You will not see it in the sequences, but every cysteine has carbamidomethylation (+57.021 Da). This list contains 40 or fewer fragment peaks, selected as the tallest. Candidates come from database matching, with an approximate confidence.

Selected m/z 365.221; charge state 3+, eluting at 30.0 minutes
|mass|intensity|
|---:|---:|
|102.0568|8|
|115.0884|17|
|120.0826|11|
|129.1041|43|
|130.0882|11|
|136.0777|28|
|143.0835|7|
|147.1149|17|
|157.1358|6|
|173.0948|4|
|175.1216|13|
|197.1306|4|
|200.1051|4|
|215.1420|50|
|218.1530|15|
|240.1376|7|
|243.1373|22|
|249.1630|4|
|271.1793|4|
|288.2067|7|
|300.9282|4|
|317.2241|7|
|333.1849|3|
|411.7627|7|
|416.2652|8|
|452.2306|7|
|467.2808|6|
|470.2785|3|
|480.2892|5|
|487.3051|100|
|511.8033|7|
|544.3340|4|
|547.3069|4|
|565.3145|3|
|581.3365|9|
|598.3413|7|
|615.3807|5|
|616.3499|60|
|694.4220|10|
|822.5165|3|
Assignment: AAEKLTYVAK
Match probability: 0.90
Monoisotopic mass: 1092.6179 Da
Explained intensity: 37%
Cleavages seen: 9 of 9
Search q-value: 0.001
Protein's organism: Carnobacterium maltaromaticum
Observed mass: 1092.641 Da
Order not shown by the fragments: none
Assigned peaks: 129.1041 = y1-18, 136.0777 = immonium Y, 115.0884 = a2, 147.1149 = y1, 218.1530 = y2, 130.0882 = y1-17, 694.4220 = y6, 581.3365 = y5, 102.0568 = immonium E, 317.2241 = y3, 511.8033 = y9^2+, 143.0835 = b2, 411.7627 = y7^2+, 467.2808 = y8-18^2+, 480.2892 = y4, 822.5165 = y7

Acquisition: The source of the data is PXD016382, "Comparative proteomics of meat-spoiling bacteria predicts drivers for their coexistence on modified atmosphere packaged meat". Experimental condition: material: bacterial cells; medium: meat simulation medium; time: exponential growth phase. Digestion of the proteins employed trypsin. Fragmentation: HCD; instrument: Q Exactive HF-X.